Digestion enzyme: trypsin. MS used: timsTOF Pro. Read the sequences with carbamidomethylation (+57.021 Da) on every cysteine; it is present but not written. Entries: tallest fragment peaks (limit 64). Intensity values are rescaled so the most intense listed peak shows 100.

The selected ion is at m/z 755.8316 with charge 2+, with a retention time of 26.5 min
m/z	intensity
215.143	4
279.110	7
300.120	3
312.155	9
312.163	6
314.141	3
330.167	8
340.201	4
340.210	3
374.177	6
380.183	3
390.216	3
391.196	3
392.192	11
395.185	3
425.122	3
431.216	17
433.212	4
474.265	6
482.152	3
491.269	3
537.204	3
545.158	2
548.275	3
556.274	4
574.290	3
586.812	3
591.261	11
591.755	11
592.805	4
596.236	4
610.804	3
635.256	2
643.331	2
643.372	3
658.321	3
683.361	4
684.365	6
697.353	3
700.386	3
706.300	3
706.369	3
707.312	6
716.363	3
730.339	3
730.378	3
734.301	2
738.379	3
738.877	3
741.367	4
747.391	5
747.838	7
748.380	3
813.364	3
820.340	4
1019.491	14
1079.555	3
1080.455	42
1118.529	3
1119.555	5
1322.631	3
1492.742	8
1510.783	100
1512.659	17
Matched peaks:
391.20 → y3
635.26 → y5
706.30 → y6
820.34 → y7
1080.46 → y9
591.26 → y10 2+
330.17 → b3
431.22 → b4
312.16 → b3-H2O
First choice: DTITPYNAEDSER
Certainty: 99%
Other candidates: none
Mods: none
Elemental formula: C62H95N17O27
Calculated mass: 1509.6583 Da
Precursor mass error: -6.4 ppm
Matched intensity: 23%
Bonds covered: 6 of 12
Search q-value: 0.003
Observed mass: 1509.649 Da